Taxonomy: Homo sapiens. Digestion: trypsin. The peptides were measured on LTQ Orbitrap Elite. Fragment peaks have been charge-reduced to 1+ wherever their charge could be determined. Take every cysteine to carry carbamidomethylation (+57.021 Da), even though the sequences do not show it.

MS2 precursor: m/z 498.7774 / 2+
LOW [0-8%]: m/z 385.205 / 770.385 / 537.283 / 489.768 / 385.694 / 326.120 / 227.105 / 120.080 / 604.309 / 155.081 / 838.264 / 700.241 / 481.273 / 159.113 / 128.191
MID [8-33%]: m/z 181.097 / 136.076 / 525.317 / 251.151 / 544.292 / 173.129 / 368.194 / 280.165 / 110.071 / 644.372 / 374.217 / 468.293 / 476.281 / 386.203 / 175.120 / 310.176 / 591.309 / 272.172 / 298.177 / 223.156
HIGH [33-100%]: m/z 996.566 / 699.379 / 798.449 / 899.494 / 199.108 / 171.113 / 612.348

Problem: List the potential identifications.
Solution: PTVSSGPVPR
Probability: 0.90

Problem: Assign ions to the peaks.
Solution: 155.081 [int GP], 171.113 [a2], 175.120 [y1], 181.097 [b2-H2O], 199.108 [b2], 272.172 [y2], 280.165 [b3-H2O], 298.177 [b3], 385.205 [b4], 468.293 [y4], 489.768 [precursor-H2O²⁺], 525.317 [y5], 612.348 [y6], 699.379 [y7], 798.449 [y8], 899.494 [y9]